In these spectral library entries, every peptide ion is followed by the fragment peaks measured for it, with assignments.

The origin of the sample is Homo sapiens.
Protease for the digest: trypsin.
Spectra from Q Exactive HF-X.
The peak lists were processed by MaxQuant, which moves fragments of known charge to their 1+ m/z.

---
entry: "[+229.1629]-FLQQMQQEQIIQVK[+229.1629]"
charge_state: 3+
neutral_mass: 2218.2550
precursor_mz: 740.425
mzs: [101.071, 102.055, 104.053, 110.072, 120.081, 136.076, 159.092, 173.150, 175.119, 186.088, 186.153, 197.129, 199.108, 230.171, 240.099, 241.083, 242.151, 248.181, 253.094, 257.125, 258.109, 260.108, 301.208, 313.245, 368.157, 369.141, 376.277, 377.240, 386.168, 386.261, 414.292, 463.309, 475.345, 490.324, 504.336, 543.335, 585.394, 586.377, 603.405, 618.383, 635.410, 667.400, 672.378, 716.489, 718.446, 743.416, 746.442, 829.574, 853.480, 857.456, 877.483, 968.508, 1005.542, 1030.705, 1043.523, 1133.600, 1262.644, 1405.837, 1415.877, 1518.923, 1537.971, 1617.993, 1741.981, 1765.063]
intensities: [214, 100, 115, 258, 214, 104, 112, 58, 108, 56, 49, 50, 48, 1000, 176, 85, 79, 133, 50, 76, 141, 72, 74, 47, 69, 60, 747, 126, 60, 57, 104, 52, 355, 187, 108, 178, 63, 149, 281, 378, 75, 94, 231, 289, 60, 145, 541, 71, 88, 62, 273, 53, 168, 80, 109, 102, 77, 236, 73, 57, 57, 61, 50, 62]
ion: ["immonium Q", "immonium E", "immonium M", null, "immonium F", null, null, null, null, null, null, null, null, "intact tag", "internal QE-H2O", null, "internal LQ", null, null, "internal QQ", "internal QE", "internal QM", null, null, "internal QQE-H2O", null, "y1", "b1", "internal QQE", null, null, null, "y2", "b2", null, null, "y3-H2O", "y3-NH3", "y3", "b3", null, null, null, "y4", "a4", null, "b4", "y5", null, null, "b5", null, "b6", null, null, "b7", "b8", null, null, null, null, null, null, null]
Assignment confidence: 99%

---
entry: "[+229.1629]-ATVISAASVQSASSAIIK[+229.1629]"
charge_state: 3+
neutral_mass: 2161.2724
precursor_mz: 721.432
mzs: [101.071, 110.071, 120.081, 136.076, 158.093, 159.077, 159.092, 173.150, 175.119, 176.160, 186.153, 188.160, 198.088, 212.104, 228.135, 230.171, 246.157, 248.182, 299.135, 315.260, 343.255, 367.230, 376.277, 447.314, 456.339, 475.345, 489.361, 491.283, 501.325, 505.238, 545.314, 576.393, 587.315, 602.445, 614.409, 639.354, 673.483, 677.442, 683.431, 701.441, 741.391, 754.468, 760.516, 772.479, 830.422, 843.516, 847.547, 860.459, 900.478, 912.538, 928.474, 930.549, 1004.040, 1011.606, 1095.561, 1150.581, 1217.719, 1304.741, 1330.802, 1619.888, 1821.949, 1989.053, 2008.079, 2163.191]
intensities: [100, 230, 370, 120, 54, 67, 117, 74, 241, 52, 55, 64, 72, 77, 51, 1000, 89, 95, 66, 128, 198, 64, 600, 108, 69, 86, 358, 65, 167, 62, 109, 57, 61, 176, 197, 56, 85, 75, 259, 173, 111, 297, 66, 170, 59, 247, 97, 70, 89, 350, 54, 176, 115, 136, 110, 92, 83, 169, 86, 64, 53, 81, 231, 453]
ion: ["immonium Q", null, null, null, null, null, null, null, null, null, null, null, null, null, null, "intact tag", null, null, null, null, null, null, "y1", null, null, null, "y2", null, "b3", null, null, null, null, "y3", "b4", null, "y4", null, "b5-H2O", "b5", null, "b6-H2O", "y5", "b6", null, "b7", "y6", null, null, "b8-H2O", null, "b8", null, "b9-H2O", null, null, null, null, null, null, null, null, null, null]
Assignment confidence: 99%

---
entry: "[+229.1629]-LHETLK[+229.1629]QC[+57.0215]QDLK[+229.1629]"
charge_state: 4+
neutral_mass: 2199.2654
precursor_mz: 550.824
mzs: [101.071, 102.055, 110.072, 112.087, 115.087, 116.071, 120.081, 157.109, 158.093, 172.109, 175.120, 205.098, 215.115, 226.663, 230.171, 232.141, 240.661, 248.182, 274.119, 275.103, 292.130, 313.244, 315.261, 320.125, 330.271, 343.255, 349.152, 362.183, 376.277, 377.147, 379.210, 386.261, 401.194, 419.205, 436.232, 437.215, 473.333, 478.242, 480.315, 489.361, 506.237, 507.269, 516.222, 533.249, 534.232, 537.379, 581.363, 604.388, 609.358, 664.401, 692.395, 710.405, 862.579, 946.634, 961.642, 987.590, 1015.733, 1100.650, 1100.752, 1130.743, 1180.749, 1308.808, 1512.931, 1656.985]
intensities: [16, 45, 67, 49, 26, 17, 168, 17, 107, 47, 214, 26, 149, 33, 267, 27, 38, 21, 17, 17, 31, 18, 22, 28, 17, 60, 26, 83, 108, 18, 19, 23, 35, 48, 1000, 36, 23, 23, 49, 65, 93, 17, 21, 50, 434, 23, 19, 39, 68, 18, 64, 64, 20, 16, 36, 33, 25, 154, 79, 21, 64, 26, 23, 29]
ion: ["immonium Q", "immonium E", "immonium H", null, null, null, null, null, null, null, null, null, null, null, "intact tag", null, "b2++", null, null, null, null, null, "a1", null, null, "b1", null, null, "y1", null, null, null, null, null, null, null, null, null, "b2", "y2", null, null, null, null, null, null, "a3", "y3", "b3", null, "b4-H2O", "b4", null, null, null, null, null, "precursor++", null, null, "b6", "b7", null, null]
Assignment confidence: 99%

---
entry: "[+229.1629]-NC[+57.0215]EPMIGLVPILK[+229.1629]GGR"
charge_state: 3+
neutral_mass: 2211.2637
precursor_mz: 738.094
mzs: [100.112, 101.071, 102.055, 110.072, 120.081, 136.076, 171.113, 173.150, 175.119, 176.160, 183.150, 186.153, 188.160, 201.106, 211.145, 229.101, 230.171, 248.181, 289.163, 344.214, 376.277, 399.207, 476.250, 504.245, 507.317, 542.278, 605.293, 629.395, 633.288, 646.421, 681.488, 730.341, 759.506, 813.537, 815.526, 833.387, 861.382, 872.591, 909.610, 919.468, 946.471, 952.617, 969.644, 974.466, 990.505, 1031.487, 1068.712, 1075.592, 1103.588, 1116.576, 1144.572, 1181.797, 1238.817, 1243.639, 1250.659, 1351.900, 1378.717, 1423.875, 1482.946, 1579.994, 1581.001, 2056.152, 2059.157, 2213.274]
intensities: [28, 24, 38, 76, 161, 60, 36, 26, 85, 21, 60, 22, 24, 25, 40, 40, 347, 118, 43, 84, 71, 31, 39, 107, 26, 23, 104, 23, 506, 28, 28, 239, 41, 46, 23, 69, 410, 36, 60, 24, 29, 175, 1000, 90, 48, 407, 139, 24, 64, 37, 121, 35, 200, 40, 32, 49, 33, 30, 24, 65, 68, 142, 65, 334]
ion: [null, null, "immonium E", null, null, null, "internal IG", null, "y1", null, "internal PI-CO", null, null, "internal PM-CO", "internal PI", "internal PM", "intact tag", null, "y3", "b1", null, "internal PMIG", "a2", "b2", null, null, "a3", "y4-NH3", "b3", "y4", "internal PILK[+229.1629]", "b4", "y5", null, null, "a5", "b5", "y6", null, null, "a6", "y7-NH3", "y7", "b6", null, "b7", "y8", null, null, "a8", "b8", "y9", "y10", "b9", null, "y11", null, null, "y12", "y13", "y13 iso1", null, null, null]
Assignment confidence: 99%